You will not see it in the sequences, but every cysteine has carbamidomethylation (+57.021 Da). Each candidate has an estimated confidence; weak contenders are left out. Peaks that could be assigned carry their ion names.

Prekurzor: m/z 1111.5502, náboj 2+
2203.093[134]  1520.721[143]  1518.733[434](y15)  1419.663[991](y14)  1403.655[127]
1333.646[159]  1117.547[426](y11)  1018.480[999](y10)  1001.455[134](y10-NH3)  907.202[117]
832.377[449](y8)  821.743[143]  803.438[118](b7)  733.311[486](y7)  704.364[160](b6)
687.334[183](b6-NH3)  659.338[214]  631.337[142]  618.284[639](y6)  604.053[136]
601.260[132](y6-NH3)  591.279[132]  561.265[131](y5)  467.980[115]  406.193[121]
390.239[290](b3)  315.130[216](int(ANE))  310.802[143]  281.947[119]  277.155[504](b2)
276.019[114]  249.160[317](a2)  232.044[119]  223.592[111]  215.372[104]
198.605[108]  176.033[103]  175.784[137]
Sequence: IYLANEVSNTVSVVDGNDNAK
Estimated probability: 99%
PTMs: none; Elemental formula: C94H152N26O36; Theoretical neutral mass: 2221.0863 Da; Precursor error: -0.2 ppm; Bond coverage: 10 of 20; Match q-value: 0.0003

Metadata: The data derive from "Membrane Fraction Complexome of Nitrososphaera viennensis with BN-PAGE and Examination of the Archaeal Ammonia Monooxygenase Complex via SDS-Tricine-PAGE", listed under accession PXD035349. Taxonomy: Nitrososphaera viennensis EN76. The study characterises the membrane protein complexes of the ammonia-oxidizing archaeon Nitrososphaera viennensis to determine the subunit composition of the ammonia monooxygenase (AMO) complex. Membrane proteins from bioreactor-grown cells were separated by blue native PAGE, and gel bands were analysed by proteomics. The main AMO band was further resolved by SDS-Tricine-PAGE, and an AmoC band was digested with trypsin, chymotrypsin or GluC to distinguish AmoC homologs. Experimental condition: strain: EN76; material: membrane fraction; medium: freshwater medium with ammonium chloride and pyruvate; setting: continuous bioreactor culture; extract: n-dodecyl-beta-D-maltoside solubilised membrane proteins, gel bands. Enzyme used for proteolysis: trypsin. MS/MS acquired on Q Exactive HF. Note that fragments of known charge are reported as if singly charged.